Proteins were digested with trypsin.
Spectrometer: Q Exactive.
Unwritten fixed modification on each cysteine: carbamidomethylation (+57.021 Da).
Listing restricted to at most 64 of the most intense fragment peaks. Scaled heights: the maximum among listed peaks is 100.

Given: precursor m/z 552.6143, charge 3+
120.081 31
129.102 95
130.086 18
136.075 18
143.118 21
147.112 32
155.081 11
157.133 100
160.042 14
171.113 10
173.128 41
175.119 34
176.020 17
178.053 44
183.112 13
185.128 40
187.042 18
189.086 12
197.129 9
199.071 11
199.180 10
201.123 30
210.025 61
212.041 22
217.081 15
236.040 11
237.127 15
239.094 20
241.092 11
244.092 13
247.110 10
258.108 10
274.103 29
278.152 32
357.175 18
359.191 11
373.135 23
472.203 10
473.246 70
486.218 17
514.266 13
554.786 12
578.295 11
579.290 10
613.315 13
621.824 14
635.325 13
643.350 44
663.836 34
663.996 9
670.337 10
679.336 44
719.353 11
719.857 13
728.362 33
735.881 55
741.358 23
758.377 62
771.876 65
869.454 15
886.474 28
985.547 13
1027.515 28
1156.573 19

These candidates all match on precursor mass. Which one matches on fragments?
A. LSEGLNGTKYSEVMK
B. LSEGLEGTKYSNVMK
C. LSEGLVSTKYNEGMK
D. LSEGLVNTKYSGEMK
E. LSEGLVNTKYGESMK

The answer is B. Per candidate, the matched b and y ions number 8 for A, 13 for B, 8 for C, 8 for D and 8 for E.

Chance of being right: 99%
Peak identities: {"y1-H2O+": 129.10, "y1-NH3+": 130.09, "immonium Y": 136.08, "y1+": 147.11, "a2+": 173.13, "b2-H2O+": 183.11, "b2+": 201.12, "int(SEG)": 274.10, "y2+": 278.15, "int(GLEG)": 357.18, "y9++": 514.27, "y5+": 578.30, "y11++": 635.33, "y12++": 663.84, "y13-H2O++": 719.35, "y13-H2O++ iso1": 719.86, "y13++": 728.36, "y6+": 741.36, "y14++": 771.88, "y7+": 869.45, "y9+": 1027.52, "y10+": 1156.57}